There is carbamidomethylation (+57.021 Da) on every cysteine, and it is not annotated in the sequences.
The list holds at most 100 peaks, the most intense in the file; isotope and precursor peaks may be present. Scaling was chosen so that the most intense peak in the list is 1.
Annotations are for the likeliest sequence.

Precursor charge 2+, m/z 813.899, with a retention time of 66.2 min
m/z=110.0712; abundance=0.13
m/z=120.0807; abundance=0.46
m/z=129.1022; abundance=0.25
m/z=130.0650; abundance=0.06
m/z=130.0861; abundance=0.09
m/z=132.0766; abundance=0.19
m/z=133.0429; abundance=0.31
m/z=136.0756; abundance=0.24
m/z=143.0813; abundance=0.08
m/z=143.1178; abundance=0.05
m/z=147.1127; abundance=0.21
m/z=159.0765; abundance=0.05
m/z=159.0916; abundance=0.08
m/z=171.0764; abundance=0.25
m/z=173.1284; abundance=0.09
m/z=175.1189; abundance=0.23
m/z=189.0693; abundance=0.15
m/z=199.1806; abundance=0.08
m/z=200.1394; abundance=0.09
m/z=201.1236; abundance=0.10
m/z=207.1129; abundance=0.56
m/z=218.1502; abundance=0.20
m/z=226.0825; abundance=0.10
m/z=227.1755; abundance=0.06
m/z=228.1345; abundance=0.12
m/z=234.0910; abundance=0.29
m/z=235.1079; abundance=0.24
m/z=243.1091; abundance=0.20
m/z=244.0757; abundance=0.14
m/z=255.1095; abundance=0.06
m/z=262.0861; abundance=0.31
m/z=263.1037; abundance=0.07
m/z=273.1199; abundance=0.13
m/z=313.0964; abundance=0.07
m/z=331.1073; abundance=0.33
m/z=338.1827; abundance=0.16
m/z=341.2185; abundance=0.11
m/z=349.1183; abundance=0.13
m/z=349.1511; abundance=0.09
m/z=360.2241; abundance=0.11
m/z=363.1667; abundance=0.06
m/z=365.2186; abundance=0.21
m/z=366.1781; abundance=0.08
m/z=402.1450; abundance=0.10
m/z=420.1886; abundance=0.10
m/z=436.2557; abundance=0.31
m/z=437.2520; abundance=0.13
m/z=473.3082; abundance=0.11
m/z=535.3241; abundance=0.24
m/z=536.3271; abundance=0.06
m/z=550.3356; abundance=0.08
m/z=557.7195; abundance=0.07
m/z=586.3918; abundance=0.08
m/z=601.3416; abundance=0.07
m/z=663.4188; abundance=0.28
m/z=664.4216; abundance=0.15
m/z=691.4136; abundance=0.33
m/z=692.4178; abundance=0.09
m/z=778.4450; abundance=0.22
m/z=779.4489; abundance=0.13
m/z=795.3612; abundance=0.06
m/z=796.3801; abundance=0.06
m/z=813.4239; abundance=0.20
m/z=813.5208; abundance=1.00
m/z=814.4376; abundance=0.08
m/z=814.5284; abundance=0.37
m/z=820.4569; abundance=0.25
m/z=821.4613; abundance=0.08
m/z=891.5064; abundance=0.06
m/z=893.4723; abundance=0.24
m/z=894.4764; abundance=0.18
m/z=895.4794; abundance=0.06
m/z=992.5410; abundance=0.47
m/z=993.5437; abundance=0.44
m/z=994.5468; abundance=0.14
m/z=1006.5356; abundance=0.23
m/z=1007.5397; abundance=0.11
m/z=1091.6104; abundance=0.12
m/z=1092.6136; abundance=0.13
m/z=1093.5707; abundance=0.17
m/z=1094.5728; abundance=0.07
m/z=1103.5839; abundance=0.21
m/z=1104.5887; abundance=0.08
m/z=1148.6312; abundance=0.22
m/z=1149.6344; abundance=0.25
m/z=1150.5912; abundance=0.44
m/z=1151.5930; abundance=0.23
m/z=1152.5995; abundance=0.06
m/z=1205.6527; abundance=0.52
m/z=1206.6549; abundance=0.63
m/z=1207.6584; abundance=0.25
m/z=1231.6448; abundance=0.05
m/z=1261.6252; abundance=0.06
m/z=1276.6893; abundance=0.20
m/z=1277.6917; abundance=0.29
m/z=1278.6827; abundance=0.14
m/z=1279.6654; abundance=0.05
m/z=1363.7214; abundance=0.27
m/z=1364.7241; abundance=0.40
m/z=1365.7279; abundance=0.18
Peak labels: 147.1127: y1 +K, 218.1502: y2 +A, 365.2186: y3 +F, 436.2557: y4 +A, 535.3241: y5 +V, 691.4136: y7 +GV, 820.4569: y8 +E, 1006.5356: y9 +W, 1093.5707: y10 +S, 1150.5912: y11 +G, 235.1079: b2 +SF, 349.1511: b3 +N, 129.1022: y1-H2O, 130.0861: y1-NH3, 200.1394: y2-H2O, 201.1236: y2-NH3, 1261.6252: y12-NH3, 207.1129: a2, 255.1095: int(QGS-H2O), 273.1199: int(QGS), 120.0807: imm(F), 159.0916: imm(W), 536.3271: y5+i, 692.4178: y7+i, 821.4613: y8+i, 1007.5397: y9+i, 1094.5728: y10+i, 1151.5930: y11+i, 1152.5995: y11+2i
Peptide: SFNQGSWEGVVAFAK - confident
Modifications: none
Formula: C75H107N19O22
Monoisotopic mass: 1625.7838 Da
Matched intensity: 30%
Cleavages seen: 12 of 14
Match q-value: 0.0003
Observed mass: 1625.783 Da
Residues the ladder does not order: S1-F2, G9-V10

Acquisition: enzyme=trypsin. These are HCD spectra acquired on Orbitrap Exploris 480.